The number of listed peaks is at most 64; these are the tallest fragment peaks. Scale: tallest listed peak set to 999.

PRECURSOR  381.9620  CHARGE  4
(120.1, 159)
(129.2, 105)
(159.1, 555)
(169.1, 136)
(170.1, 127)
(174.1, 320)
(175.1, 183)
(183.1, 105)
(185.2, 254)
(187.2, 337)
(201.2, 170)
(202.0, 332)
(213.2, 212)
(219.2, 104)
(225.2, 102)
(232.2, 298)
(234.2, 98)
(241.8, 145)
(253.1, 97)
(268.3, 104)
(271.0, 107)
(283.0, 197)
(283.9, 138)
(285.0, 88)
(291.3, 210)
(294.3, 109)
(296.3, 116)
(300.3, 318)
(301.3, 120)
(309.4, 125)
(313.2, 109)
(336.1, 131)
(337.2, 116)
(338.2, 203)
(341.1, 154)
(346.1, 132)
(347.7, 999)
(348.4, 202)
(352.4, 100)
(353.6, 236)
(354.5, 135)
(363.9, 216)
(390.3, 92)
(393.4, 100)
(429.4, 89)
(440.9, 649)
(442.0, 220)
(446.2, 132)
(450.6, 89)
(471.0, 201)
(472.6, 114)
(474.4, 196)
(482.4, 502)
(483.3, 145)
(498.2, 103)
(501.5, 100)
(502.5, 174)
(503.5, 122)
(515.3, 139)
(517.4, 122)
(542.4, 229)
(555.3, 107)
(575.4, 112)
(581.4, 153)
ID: NSSKDIWLVIHGR
Confidence in the match: 99%
Calculated mass: 1523.8209 Da | Precursor mass error: -1.3 ppm | Matched intensity: 33% | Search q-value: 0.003
Assignments:
159.1: W immonium
174.1: a2
202.0: b2
232.2: y2
347.7: y6++
440.9: y7++
482.4: y4
483.3: y4 13C
581.4: y5

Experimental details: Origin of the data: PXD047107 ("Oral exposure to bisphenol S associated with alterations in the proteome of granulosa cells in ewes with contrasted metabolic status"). Species sampled: Ovis aries. Sample details: strain: Ile-de-France; material: granulosa cells from preovulatory follicles; fraction: gel band 4. Cleavage enzyme: trypsin. What were the spectra measured on? LTQ Orbitrap Velos. Fragment m/z values are accurate only to about 0.5.